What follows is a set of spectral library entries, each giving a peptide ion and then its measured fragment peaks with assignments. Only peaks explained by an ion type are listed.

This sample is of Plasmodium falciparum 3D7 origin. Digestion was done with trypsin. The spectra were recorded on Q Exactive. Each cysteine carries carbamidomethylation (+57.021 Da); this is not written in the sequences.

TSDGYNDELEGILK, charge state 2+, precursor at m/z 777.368
1250.629 | 24 = y11
1030.540 | 100 = y9
916.500 | 41 = y8
801.472 | 19 = y7
672.425 | 21 = y6
559.347 | 31 = y5
430.303 | 54 = y4
286.103 | 26 = b3-H2O
278.114 | 32 = internal YN
260.197 | 43 = y2
189.087 | 24 = b2
171.077 | 14 = b2-H2O
161.092 | 25 = a2
147.113 | 26 = y1
136.076 | 69 = immonium Y
130.087 | 20 = y1-NH3
129.103 | 31 = y1-H2O
Match probability: 99%

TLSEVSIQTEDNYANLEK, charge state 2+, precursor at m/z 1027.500
1524.718 | 96 = y13
1438.682 | 19 = y12 isotope
1437.688 | 18 = y12
1324.596 | 48 = y11
1307.576 | 81 = y11-NH3
1306.595 | 23 = y11-H2O
1196.543 | 100 = y10
1095.492 | 43 = y9
966.452 | 43 = y8
851.426 | 33 = y7
737.380 | 21 = y6
599.303 | 24 = b6-H2O
574.320 | 45 = y5
530.283 | 21 = b5
512.272 | 32 = b5-H2O
503.283 | 45 = y4
431.215 | 47 = b4
413.204 | 63 = b4-H2O
389.240 | 19 = y3
316.150 | 45 = internal SEV
302.172 | 22 = b3
298.140 | 18 = internal SEV-H2O
284.161 | 38 = b3-H2O
276.155 | 18 = y2
258.145 | 16 = y2-H2O
217.082 | 56 = internal SE
215.139 | 57 = b2
187.144 | 72 = a2
Match probability: 99%